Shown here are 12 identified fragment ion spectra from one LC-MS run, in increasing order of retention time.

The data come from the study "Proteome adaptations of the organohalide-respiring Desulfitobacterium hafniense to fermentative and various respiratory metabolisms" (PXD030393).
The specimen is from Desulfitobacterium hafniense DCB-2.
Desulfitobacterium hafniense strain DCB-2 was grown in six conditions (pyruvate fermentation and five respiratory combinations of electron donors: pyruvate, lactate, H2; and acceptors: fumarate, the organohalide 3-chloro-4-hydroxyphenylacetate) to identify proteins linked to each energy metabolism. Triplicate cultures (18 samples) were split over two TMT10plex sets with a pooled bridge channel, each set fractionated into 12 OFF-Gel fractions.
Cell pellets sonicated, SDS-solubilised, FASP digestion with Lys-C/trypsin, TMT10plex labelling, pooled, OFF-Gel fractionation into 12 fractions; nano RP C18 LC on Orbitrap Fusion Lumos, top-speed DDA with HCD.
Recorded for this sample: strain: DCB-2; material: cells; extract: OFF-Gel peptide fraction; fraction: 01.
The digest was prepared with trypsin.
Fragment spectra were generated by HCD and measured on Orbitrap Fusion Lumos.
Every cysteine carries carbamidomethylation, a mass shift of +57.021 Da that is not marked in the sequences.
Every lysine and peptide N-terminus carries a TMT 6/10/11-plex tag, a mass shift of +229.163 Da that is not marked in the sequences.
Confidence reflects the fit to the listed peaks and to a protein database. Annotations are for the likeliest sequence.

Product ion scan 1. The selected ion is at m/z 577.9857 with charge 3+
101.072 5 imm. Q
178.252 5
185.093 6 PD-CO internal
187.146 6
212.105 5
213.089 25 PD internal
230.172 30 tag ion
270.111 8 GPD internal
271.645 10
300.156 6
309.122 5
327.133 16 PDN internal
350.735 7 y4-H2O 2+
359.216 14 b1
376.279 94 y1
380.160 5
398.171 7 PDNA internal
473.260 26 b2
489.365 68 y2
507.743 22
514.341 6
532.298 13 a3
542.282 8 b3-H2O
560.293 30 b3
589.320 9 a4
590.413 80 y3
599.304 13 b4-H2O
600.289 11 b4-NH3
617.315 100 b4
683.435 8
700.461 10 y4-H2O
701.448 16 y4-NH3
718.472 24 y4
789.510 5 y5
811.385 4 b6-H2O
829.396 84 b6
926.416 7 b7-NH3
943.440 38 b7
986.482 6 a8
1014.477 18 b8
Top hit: ENSGPDNAQTLK (confident, 99%)

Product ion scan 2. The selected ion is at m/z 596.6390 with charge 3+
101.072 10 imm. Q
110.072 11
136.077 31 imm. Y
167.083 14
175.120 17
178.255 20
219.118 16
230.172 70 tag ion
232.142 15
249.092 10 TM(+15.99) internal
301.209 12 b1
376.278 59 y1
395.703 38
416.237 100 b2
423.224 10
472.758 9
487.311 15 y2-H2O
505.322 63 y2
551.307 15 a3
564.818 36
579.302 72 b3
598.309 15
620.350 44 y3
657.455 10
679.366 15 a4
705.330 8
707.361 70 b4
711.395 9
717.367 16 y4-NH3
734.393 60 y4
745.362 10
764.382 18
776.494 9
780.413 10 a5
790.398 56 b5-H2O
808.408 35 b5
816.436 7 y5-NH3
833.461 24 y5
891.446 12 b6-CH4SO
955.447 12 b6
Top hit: ADYQTM(+15.99)VNDEK (confident, 99%)

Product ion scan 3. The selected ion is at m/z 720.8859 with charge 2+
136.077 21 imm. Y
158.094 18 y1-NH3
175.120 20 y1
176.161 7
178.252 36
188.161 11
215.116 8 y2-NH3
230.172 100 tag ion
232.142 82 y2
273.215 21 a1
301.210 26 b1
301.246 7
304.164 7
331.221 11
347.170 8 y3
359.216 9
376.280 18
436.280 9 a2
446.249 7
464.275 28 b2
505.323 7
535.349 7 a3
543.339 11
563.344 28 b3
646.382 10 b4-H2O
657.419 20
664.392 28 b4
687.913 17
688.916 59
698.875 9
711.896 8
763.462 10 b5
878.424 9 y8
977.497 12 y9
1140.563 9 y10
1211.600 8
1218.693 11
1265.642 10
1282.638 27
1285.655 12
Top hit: AYVTVTTEDGR (confident, 99%)

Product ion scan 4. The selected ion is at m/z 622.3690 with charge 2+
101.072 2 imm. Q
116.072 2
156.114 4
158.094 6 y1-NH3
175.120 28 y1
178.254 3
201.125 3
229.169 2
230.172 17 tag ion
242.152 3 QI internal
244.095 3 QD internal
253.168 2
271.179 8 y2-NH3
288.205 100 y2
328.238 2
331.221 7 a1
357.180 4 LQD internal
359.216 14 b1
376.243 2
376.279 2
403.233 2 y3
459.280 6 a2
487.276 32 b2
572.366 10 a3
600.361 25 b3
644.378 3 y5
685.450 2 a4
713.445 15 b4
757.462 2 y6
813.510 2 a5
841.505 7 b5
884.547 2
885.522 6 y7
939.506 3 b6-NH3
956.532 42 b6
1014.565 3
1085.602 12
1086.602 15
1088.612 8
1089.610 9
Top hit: EQILQDIR (confident, 99%)

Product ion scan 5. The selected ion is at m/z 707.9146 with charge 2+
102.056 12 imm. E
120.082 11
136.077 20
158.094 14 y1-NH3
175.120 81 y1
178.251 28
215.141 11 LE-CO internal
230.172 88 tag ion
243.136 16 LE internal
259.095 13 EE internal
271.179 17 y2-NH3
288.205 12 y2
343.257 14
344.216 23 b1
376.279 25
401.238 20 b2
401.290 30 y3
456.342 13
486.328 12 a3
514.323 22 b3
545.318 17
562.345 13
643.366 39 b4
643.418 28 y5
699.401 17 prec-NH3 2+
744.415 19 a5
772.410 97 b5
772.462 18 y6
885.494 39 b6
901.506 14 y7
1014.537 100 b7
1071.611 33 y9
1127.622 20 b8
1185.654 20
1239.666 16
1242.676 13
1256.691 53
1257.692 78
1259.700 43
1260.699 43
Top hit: NGLEEIEILR (confident, 99%)

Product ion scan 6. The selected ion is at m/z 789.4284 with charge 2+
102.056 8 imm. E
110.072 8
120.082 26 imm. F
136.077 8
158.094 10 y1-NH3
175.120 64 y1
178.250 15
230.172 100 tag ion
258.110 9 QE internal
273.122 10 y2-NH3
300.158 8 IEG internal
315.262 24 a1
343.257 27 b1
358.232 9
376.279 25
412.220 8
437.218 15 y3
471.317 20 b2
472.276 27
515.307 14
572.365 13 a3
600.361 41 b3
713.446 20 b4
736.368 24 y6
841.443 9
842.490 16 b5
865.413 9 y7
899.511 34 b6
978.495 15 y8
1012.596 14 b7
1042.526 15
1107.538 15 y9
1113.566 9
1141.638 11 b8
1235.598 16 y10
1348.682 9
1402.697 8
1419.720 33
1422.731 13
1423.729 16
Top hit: LQEIEGLEFDR (confident, 99%)

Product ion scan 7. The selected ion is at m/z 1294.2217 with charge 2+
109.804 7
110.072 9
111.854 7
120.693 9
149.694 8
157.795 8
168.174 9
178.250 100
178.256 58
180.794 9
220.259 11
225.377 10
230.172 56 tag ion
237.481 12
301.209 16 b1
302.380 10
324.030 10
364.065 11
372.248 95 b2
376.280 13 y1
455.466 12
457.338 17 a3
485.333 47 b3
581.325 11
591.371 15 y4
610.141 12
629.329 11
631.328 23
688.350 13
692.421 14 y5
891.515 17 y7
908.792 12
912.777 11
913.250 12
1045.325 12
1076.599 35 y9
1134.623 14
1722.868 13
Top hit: AAIPVAM(+15.99)DGVDLIGQAQTGTGK (fairly confident, 90%)

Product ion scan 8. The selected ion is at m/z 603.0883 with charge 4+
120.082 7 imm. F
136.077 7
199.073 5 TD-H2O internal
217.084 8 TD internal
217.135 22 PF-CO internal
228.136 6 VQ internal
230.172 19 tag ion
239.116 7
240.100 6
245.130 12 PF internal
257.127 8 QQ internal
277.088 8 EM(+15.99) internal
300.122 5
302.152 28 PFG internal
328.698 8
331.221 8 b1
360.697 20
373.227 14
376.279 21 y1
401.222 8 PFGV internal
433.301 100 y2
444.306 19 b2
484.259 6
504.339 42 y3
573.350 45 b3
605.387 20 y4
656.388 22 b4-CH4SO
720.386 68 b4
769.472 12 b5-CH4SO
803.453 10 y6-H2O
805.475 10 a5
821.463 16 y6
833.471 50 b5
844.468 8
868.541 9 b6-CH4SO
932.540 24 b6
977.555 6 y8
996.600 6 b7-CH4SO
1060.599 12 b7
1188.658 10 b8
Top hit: TLEM(+15.99)IVQQPFGVTDTAGK (confident, 99%)

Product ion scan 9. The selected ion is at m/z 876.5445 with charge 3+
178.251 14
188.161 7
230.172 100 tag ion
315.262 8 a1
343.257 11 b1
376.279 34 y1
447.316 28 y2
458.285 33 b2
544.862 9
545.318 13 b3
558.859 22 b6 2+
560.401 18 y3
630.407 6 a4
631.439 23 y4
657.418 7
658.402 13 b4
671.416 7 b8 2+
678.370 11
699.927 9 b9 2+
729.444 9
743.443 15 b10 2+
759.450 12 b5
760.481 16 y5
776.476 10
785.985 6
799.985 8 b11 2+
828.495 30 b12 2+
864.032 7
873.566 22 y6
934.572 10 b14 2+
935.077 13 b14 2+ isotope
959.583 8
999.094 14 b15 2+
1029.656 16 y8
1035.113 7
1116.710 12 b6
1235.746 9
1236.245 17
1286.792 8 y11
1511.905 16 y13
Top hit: LDSLTKPQGSLGVLEALAK (confident, 99%)

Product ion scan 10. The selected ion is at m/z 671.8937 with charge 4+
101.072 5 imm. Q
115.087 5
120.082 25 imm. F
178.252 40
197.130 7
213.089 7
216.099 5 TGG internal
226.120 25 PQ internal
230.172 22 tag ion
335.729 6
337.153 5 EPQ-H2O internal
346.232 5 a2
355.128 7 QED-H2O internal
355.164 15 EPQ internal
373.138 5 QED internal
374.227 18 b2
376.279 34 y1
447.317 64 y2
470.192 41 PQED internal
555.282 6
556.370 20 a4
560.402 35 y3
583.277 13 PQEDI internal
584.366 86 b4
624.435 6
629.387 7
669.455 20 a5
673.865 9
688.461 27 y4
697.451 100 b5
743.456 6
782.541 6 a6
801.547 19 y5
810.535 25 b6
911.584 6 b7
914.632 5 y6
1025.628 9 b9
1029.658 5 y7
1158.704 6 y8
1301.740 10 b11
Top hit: GSPLLITGGFEPQEDIIQLAK (confident, 99%)

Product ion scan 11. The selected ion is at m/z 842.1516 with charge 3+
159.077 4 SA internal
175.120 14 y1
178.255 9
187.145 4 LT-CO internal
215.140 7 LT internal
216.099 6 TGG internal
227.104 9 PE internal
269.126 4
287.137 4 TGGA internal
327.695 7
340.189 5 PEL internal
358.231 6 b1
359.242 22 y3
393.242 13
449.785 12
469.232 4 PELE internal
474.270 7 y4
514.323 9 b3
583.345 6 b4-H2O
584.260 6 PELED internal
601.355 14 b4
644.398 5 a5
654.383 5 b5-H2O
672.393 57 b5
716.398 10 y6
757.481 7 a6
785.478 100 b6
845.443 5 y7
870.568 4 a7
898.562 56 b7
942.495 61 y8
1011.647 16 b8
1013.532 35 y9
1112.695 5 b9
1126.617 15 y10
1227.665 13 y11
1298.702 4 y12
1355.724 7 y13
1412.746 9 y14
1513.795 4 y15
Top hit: QGVSALILTGGATLAPELEDLAR (confident, 99%)

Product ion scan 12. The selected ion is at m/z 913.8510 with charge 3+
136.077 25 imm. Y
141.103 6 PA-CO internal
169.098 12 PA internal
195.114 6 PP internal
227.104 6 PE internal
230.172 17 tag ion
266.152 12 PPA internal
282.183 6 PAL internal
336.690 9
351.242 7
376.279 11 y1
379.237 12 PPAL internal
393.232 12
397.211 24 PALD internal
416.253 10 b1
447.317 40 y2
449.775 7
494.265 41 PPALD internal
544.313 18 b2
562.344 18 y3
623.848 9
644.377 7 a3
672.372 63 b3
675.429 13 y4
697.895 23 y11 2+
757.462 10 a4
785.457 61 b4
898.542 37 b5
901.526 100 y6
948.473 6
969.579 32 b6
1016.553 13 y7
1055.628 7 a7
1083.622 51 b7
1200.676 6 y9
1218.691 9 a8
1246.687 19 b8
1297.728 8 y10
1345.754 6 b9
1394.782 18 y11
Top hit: WQQILANYVPPALDPEIDAK (confident, 99%)